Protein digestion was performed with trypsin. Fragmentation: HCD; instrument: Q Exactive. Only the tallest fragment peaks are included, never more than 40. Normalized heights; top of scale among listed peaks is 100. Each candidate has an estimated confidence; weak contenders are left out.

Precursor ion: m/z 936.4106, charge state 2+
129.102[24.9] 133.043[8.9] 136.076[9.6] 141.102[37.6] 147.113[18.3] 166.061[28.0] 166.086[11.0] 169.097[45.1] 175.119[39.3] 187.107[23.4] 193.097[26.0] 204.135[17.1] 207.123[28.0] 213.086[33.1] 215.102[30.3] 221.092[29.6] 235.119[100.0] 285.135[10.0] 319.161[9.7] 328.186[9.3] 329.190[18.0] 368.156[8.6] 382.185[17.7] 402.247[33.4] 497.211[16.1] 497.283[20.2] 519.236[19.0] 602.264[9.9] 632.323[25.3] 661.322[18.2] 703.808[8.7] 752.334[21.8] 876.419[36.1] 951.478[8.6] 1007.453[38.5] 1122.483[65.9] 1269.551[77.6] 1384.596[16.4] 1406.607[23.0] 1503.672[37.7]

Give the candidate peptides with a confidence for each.
#1 DVLC[Carbamidomethyl]SC[Carbamidomethyl]ADGYVLAEDGK | firm

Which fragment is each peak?
147.113	y1
204.135	y2
319.161	y3
519.236	y5
632.323	y6
951.478	y9
1384.596	y13
215.102	b2
328.186	b3
129.102	y1-H2O
1406.607	b13-H2O
187.107	a2
133.043	imm(C(cam))
136.076	imm(Y)

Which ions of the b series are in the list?
b2 and b3.

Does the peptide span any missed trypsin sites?
None present.

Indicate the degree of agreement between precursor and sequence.
The theoretical m/z is 936.4111, which gives an error of -0.6 ppm.